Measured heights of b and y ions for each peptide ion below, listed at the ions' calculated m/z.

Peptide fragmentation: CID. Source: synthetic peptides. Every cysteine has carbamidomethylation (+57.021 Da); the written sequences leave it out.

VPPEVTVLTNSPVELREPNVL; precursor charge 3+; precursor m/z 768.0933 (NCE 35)
1. 231.170 -> 6 y2
2. 294.181 -> 7 b3
3. 345.213 -> 4 y3
4. 364.208 -> 1 y6(2+)
5. 423.224 -> 25 b4
6. 442.266 -> 186 y4
7. 485.272 -> 40 y8(2+)
8. 522.292 -> 32 b5
9. 571.309 -> 120 y5
10. 583.332 -> 215 y10(2+)
11. 623.340 -> 62 b6
12. 626.848 -> 72 y11(2+)
13. 722.408 -> 201 b7
14. 727.410 -> 193 y6
15. 734.394 -> 103 y13(2+)
16. 790.936 -> 63 y14(2+)
17. 835.492 -> 150 b8
18. 840.470 -> 158 y15(2+)
19. 840.494 -> 158 y7
20. 866.486 -> 580 b16(2+)
21. 890.994 -> 64 y16(2+)
22. 931.007 -> 1000 b17(2+)
23. 936.540 -> 97 b9
24. 940.528 -> 39 y17(2+)
25. 969.536 -> 113 y8
26. 979.533 -> 115 b18(2+)
27. 1005.049 -> 48 y18(2+)
28. 1036.555 -> 876 b19(2+)
29. 1050.583 -> 64 b10
30. 1053.576 -> 59 y19(2+)
31. 1068.605 -> 47 y9
32. 1086.089 -> 467 b20(2+)
33. 1137.615 -> 118 b11
34. 1165.658 -> 86 y10
35. 1234.668 -> 8 b12
36. 1252.690 -> 17 y11
37. 1333.736 -> 20 b13
38. 1366.733 -> 9 y12
39. 1462.779 -> 18 b14
40. 1467.780 -> 1 y13
41. 1575.863 -> 9 b15
42. 1580.864 -> 1 y14
43. 1731.964 -> 1 b16

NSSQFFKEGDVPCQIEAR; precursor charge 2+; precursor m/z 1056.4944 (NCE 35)
1. 375.199 -> 14 y3
2. 417.173 -> 6 b4
3. 488.283 -> 29 y4
4. 513.238 -> 6 b9(2+)
5. 544.264 -> 6 y9(2+)
6. 564.241 -> 37 b5
7. 616.341 -> 23 y5
8. 620.286 -> 9 b11(2+)
9. 637.296 -> 6 y11(2+)
10. 701.343 -> 23 y12(2+)
11. 711.310 -> 51 b6
12. 748.827 -> 4 b13(2+)
13. 776.372 -> 28 y6
14. 839.405 -> 39 b7
15. 848.412 -> 116 y14(2+)
16. 869.399 -> 21 b15(2+)
17. 873.425 -> 1000 y7
18. 912.441 -> 41 y15(2+)
19. 933.920 -> 31 b16(2+)
20. 955.957 -> 84 y16(2+)
21. 968.447 -> 163 b8
22. 969.439 -> 52 b17(2+)
23. 972.493 -> 834 y8
24. 999.473 -> 72 y17(2+)
25. 1025.469 -> 230 b9
26. 1087.520 -> 94 y9
27. 1140.496 -> 435 b10
28. 1144.542 -> 401 y10
29. 1239.564 -> 255 b11
30. 1273.584 -> 396 y11
31. 1336.617 -> 14 b12
32. 1401.679 -> 285 y12
33. 1548.748 -> 207 y13
34. 1624.706 -> 18 b14
35. 1695.816 -> 62 y14
36. 1737.790 -> 39 b15
37. 1823.875 -> 3 y15
38. 1866.833 -> 50 b16
39. 1937.870 -> 31 b17

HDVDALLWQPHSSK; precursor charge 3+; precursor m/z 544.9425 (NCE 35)
1. 229.622 -> 4 y4(2+)
2. 234.098 -> 41 b4(2+)
3. 234.145 -> 41 y2
4. 253.093 -> 37 b2
5. 269.616 -> 10 b5(2+)
6. 278.148 -> 56 y5(2+)
7. 321.177 -> 113 y3
8. 326.158 -> 17 b6(2+)
9. 342.177 -> 8 y6(2+)
10. 352.162 -> 13 b3
11. 382.701 -> 56 b7(2+)
12. 435.217 -> 172 y7(2+)
13. 458.236 -> 84 y4
14. 467.188 -> 54 b4
15. 475.740 -> 100 b8(2+)
16. 491.759 -> 83 y8(2+)
17. 538.226 -> 144 b5
18. 539.769 -> 6 b9(2+)
19. 555.289 -> 847 y5
20. 583.819 -> 52 y10(2+)
21. 588.296 -> 14 b10(2+)
22. 641.333 -> 20 y11(2+)
23. 651.310 -> 725 b6
24. 656.825 -> 143 b11(2+)
25. 683.347 -> 206 y6
26. 690.867 -> 179 y12(2+)
27. 700.341 -> 71 b12(2+)
28. 743.857 -> 38 b13(2+)
29. 748.381 -> 113 y13(2+)
30. 764.394 -> 1000 b7
31. 869.426 -> 441 y7
32. 950.473 -> 91 b8
33. 982.510 -> 56 y8
34. 1078.532 -> 49 b9
35. 1095.595 -> 1 y9
36. 1166.632 -> 1 y10
37. 1175.584 -> 3 b10
38. 1281.659 -> 1 y11

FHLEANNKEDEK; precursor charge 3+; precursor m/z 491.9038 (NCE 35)
1. 143.071 -> 1 b2(2+)
2. 147.113 -> 15 y1
3. 196.095 -> 2 y3(2+)
4. 199.613 -> 4 b3(2+)
5. 264.134 -> 2 b4(2+)
6. 276.155 -> 394 y2
7. 285.135 -> 407 b2
8. 299.653 -> 2 b5(2+)
9. 324.664 -> 10 y5(2+)
10. 356.674 -> 5 b6(2+)
11. 381.685 -> 17 y6(2+)
12. 391.182 -> 27 y3
13. 398.219 -> 103 b3
14. 413.696 -> 11 b7(2+)
15. 438.707 -> 20 y7(2+)
16. 474.225 -> 253 y8(2+)
17. 477.743 -> 24 b8(2+)
18. 520.225 -> 59 y4
19. 527.261 -> 67 b4
20. 538.746 -> 77 y9(2+)
21. 542.265 -> 25 b9(2+)
22. 595.288 -> 1000 y10(2+)
23. 598.298 -> 34 b5
24. 599.778 -> 982 b10(2+)
25. 648.320 -> 21 y5
26. 663.818 -> 112 y11(2+)
27. 664.299 -> 112 b11(2+)
28. 712.341 -> 32 b6
29. 762.363 -> 11 y6
30. 826.384 -> 28 b7
31. 876.406 -> 7 y7
32. 947.443 -> 18 y8
33. 954.479 -> 3 b8
34. 1076.485 -> 2 y9
35. 1083.522 -> 1 b9
36. 1189.570 -> 1 y10
37. 1198.549 -> 1 b10

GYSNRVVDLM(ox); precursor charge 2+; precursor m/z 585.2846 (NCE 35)
1. 166.053 -> 69 y1
2. 221.092 -> 19 b2
3. 279.137 -> 198 y2
4. 308.124 -> 12 b3
5. 339.172 -> 2 b6(2+)
6. 374.705 -> 3 y6(2+)
7. 394.164 -> 378 y3
8. 422.167 -> 6 b4
9. 431.726 -> 3 y7(2+)
10. 446.220 -> 17 b8(2+)
11. 475.242 -> 103 y8(2+)
12. 493.233 -> 147 y4
13. 502.762 -> 110 b9(2+)
14. 556.774 -> 57 y9(2+)
15. 578.268 -> 71 b5
16. 592.301 -> 21 y5
17. 677.337 -> 203 b6
18. 748.402 -> 27 y6
19. 776.405 -> 1000 b7
20. 862.445 -> 30 y7
21. 891.432 -> 323 b8
22. 949.477 -> 96 y8
23. 1004.516 -> 629 b9
24. 1112.541 -> 1 y9

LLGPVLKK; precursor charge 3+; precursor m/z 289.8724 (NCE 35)
1. 147.113 -> 10 y1
2. 194.650 -> 2 y3(2+)
3. 227.175 -> 179 b2
4. 244.184 -> 1 y4(2+)
5. 275.208 -> 7 y2
6. 284.197 -> 23 b3
7. 292.710 -> 3 y5(2+)
8. 321.221 -> 1000 y6(2+)
9. 361.252 -> 1 b7(2+)
10. 377.763 -> 471 y7(2+)
11. 381.250 -> 7 b4
12. 388.292 -> 18 y3
13. 480.318 -> 4 b5
14. 487.360 -> 5 y4
15. 584.413 -> 1 y5
16. 593.402 -> 1 b6
17. 641.434 -> 1 y6